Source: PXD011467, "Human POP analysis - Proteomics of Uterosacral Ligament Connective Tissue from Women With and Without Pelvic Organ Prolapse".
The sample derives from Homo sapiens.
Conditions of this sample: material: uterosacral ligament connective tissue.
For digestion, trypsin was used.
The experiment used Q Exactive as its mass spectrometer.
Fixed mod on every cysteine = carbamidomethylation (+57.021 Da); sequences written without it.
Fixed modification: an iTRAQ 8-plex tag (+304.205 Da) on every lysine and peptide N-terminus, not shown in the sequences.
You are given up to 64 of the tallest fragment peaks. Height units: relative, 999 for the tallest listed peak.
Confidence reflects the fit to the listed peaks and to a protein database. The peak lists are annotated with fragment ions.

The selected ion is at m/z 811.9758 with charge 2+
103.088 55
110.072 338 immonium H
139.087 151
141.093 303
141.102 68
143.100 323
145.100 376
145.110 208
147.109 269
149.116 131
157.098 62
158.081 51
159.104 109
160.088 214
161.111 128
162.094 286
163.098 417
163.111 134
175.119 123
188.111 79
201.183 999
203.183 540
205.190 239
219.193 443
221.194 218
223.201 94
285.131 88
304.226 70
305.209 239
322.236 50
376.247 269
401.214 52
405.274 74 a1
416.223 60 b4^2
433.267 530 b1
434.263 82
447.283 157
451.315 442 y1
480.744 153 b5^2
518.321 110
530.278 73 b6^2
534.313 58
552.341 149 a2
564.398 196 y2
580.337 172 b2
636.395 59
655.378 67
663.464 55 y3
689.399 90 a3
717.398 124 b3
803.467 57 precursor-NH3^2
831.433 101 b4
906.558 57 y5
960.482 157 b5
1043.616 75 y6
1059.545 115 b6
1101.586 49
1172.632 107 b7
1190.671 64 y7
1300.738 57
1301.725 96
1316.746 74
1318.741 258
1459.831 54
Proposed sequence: QFHNEVLK
Posterior probability: 99%
Molecular formula: C60[13C]14H119N19[15N]2O19 | Mass error: -1.9 ppm | Bond coverage: 7 of 7 | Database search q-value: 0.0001 | Species: Homo sapiens | Neutral mass: 1621.937 Da